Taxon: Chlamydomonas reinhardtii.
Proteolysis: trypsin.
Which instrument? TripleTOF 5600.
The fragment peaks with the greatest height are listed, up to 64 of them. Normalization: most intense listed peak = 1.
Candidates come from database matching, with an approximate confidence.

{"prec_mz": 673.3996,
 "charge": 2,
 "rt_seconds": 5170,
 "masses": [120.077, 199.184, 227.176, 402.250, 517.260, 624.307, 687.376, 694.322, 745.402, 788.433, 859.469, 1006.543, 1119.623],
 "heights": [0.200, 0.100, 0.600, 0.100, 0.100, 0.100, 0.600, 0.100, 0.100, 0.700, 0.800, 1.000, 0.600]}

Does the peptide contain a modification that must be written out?
Modifications to report: none.

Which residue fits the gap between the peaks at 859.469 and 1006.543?
Observed 147.074, residue mass 147.068, matched to phenylalanine (F).

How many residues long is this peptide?
It contains 12 residues.

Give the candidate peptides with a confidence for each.
LILFATGLDNIR 99%

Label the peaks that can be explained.
199.184 a2
227.176 b2
402.250 y3
687.376 y6
788.433 y7
859.469 y8
1006.543 y9
1119.623 y10

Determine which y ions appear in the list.
y3, y6, y7, y8, y9 and y10.

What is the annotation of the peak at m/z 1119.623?
The signal at m/z 1119.623 is annotated y10: the last 10 residues (LFATGLDNIR), charge 1+.

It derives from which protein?
asparagine--tRNA ligase (CHLRE_03g193800v5, A0A2K3DYJ4), residues 475 to 486.

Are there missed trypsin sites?
There are none.